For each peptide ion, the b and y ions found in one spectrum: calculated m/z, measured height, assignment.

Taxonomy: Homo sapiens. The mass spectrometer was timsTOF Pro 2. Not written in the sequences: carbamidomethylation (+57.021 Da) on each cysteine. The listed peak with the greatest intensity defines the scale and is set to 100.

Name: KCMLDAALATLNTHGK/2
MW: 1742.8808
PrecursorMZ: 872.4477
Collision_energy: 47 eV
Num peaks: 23
289.133 43 b2
341.193 62 y3
420.173 16 b3
442.241 100 y4
533.257 19 b4
556.284 52 y5
648.284 55 b5
669.368 20 y6
719.321 19 b6
770.416 21 y7
790.359 22 b7
841.453 22 y8
903.443 48 b8
954.537 34 y9
974.480 20 b9
1025.574 54 y10
1075.527 24 b10
1096.611 27 y11
1211.638 38 y12
1302.654 48 b12
1324.722 20 y13
1403.702 45 b13
1455.762 26 y14

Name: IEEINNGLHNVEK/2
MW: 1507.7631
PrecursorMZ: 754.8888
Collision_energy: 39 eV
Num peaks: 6
372.177 100 b3
739.410 68 y6
796.431 67 y7
1024.517 78 y9
1137.601 35 y10
1266.644 21 y11

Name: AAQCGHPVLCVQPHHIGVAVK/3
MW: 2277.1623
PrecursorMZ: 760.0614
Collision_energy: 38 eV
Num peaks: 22
416.287 56 y4
488.192 15 b5
625.251 44 b6
722.304 23 b7
723.451 48 y7
729.406 37 y13^2
778.366 56 b14^2
827.466 48 y15^2
846.896 43 b15^2
860.510 100 y8
924.507 59 y17^2
934.456 63 b9
957.563 24 y9
1004.522 70 y18^2
1017.001 44 b19^2
1066.536 80 b20^2
1068.551 42 y19^2
1085.621 76 y10
1094.487 36 b10
1184.690 33 y11
1193.555 42 b11
1321.614 42 b12

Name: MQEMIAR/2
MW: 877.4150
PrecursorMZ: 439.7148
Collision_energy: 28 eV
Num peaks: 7
246.156 22 y2
260.106 22 b2
359.240 14 y3
389.149 9 b3
490.281 55 y4
619.323 100 y5
747.382 34 y6

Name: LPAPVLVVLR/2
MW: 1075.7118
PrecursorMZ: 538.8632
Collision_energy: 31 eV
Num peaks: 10
282.181 12 b3
387.271 36 y3
478.302 18 b5
486.340 29 y4
599.424 58 y5
698.492 36 y6
789.523 24 b8
795.545 100 y7
866.582 32 y8
963.635 21 y9

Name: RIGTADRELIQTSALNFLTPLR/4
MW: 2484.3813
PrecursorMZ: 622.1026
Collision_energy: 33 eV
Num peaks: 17
288.203 39 y2
385.256 58 y3
486.303 53 y4
487.295 46 y8^2
506.780 53 b9^2
563.322 100 b10^2
599.388 52 y5
627.352 68 b11^2
677.875 39 b12^2
721.392 59 b13^2
746.456 87 y6
756.910 94 b14^2
813.452 54 b15^2
860.499 30 y7
870.474 46 b16^2
1000.550 58 b18^2
1108.605 43 y20^2

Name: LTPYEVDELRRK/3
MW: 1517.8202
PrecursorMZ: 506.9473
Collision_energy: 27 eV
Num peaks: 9
215.139 32 b2
458.272 22 y7^2
522.793 34 y8^2
572.399 18 y4
604.325 21 y9^2
652.852 100 y10^2
701.442 14 y5
703.366 25 b6
703.375 20 y11^2

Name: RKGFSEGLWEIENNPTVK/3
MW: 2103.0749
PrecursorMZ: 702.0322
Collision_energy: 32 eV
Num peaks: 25
438.240 26 b8^2
444.282 61 y4
457.751 28 y8^2
522.272 49 y9^2
531.280 41 b9^2
558.325 20 y5
576.325 31 b5
595.801 53 b10^2
615.312 46 y10^2
652.343 36 b11^2
672.367 11 y6
705.368 15 b6
716.865 16 b12^2
762.389 32 b7
773.886 42 b13^2
801.410 56 y7
830.908 23 b14^2
875.473 74 b8
914.494 71 y8
929.958 47 b16^2
979.492 24 b17^2
1043.537 100 y9
1061.553 20 b9
1190.595 28 b10
1229.616 18 y10

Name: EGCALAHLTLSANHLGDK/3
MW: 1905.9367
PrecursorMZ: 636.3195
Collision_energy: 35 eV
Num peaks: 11
421.212 100 y8^2
432.245 30 y4
569.304 57 y5
745.410 86 y14^2
780.928 83 y15^2
823.409 58 b16^2
841.416 40 y8
860.944 33 y16^2
953.451 49 b9
954.500 59 y9
1055.548 60 y10

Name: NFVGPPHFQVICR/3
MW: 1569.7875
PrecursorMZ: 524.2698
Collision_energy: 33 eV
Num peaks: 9
448.234 67 y3
528.774 26 y8^2
577.300 93 y9^2
605.811 60 y10^2
655.345 31 y11^2
675.361 14 y5
822.429 100 y6
959.488 25 y7
1056.541 48 y8

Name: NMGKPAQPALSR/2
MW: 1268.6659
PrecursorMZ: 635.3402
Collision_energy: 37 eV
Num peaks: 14
246.091 43 b2
262.151 32 y2
303.112 40 b3
431.207 33 b4
543.325 77 y5
599.297 23 b6
671.383 35 y6
727.356 35 b7
742.421 56 y7
839.473 100 y8
967.568 29 y9
1008.530 34 b10
1024.590 22 y10
1155.630 18 y11

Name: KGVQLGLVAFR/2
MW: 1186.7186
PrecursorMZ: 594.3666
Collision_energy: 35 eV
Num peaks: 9
393.224 96 y3
413.251 100 b4
583.356 47 b6
662.398 63 y6
696.440 75 b7
775.482 75 y7
866.546 64 b9
903.541 32 y8
1059.631 74 y10

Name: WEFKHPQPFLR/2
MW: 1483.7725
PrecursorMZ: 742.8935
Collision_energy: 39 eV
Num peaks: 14
288.203 15 y2
316.129 23 b2
463.198 15 b3
532.324 24 y4
591.293 26 b4
660.383 10 y5
728.352 35 b5
757.436 100 y6
894.494 47 y7
953.463 24 b7
1022.589 17 y8
1169.658 18 y9
1197.584 8 b9
1310.668 17 b10

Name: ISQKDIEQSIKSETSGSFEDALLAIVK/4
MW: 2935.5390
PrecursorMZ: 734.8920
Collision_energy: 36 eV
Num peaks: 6
656.471 94 y6
727.508 34 y7
842.535 62 y8
971.577 100 y9
983.492 78 b18^2
1141.045 82 b21^2